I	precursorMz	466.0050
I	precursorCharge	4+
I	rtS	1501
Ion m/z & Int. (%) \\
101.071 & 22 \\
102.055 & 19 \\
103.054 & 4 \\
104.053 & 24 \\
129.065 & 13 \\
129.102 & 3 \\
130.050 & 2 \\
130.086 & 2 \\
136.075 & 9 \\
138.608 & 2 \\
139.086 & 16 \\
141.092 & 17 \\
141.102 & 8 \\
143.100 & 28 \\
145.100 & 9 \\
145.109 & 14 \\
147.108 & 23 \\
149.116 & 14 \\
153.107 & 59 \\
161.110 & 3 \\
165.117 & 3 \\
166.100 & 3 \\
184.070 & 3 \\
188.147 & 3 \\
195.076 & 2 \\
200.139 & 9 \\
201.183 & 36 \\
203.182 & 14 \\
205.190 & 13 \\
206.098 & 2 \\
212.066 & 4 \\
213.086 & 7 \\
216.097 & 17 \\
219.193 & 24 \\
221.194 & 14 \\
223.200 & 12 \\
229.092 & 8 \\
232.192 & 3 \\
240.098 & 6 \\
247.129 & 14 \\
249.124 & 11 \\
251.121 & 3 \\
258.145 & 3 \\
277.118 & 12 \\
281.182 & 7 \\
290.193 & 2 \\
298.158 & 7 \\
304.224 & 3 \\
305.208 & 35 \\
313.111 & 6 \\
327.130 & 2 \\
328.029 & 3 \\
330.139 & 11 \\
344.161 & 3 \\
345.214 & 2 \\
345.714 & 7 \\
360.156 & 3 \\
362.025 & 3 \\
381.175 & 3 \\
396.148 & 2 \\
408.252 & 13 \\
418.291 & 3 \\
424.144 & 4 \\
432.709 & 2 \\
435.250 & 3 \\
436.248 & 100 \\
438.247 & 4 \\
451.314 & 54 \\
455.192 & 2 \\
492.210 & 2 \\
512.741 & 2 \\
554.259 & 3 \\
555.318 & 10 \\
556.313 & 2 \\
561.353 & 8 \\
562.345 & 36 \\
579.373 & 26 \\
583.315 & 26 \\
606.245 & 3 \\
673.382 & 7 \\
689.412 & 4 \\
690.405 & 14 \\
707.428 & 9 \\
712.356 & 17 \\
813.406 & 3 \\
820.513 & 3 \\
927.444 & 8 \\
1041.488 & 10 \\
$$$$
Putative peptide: [iTRAQ8plex]-MFETNNLQQK[iTRAQ8plex]
Estimated confidence: very strong, 99%
Chemical formula: C67[13C]14H133N21[15N]2O24S; Calculated mass: 1860.0025 Da; Matched intensity: 44%; Bond coverage: 9 of 9; From protein: Glutathione S-transferase (A7XZW3); Measured neutral mass: 1859.991 Da; Residues the ladder does not order: none
What each peak is:
imm(Q)	101.071
imm(E)	102.055
imm(M)	104.053
y2++	290.193
tag ion	305.208
int TNN	330.139
a1	408.252
b1	436.248
y1	451.314
a2	555.318
y2-NH3	562.345
y2	579.373
b2	583.315
y3-NH3	690.405
y3	707.428
b3	712.356
b4	813.406
y4	820.513
b5	927.444
b6	1041.488

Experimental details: The protease here was trypsin. What were the spectra measured on? Q Exactive.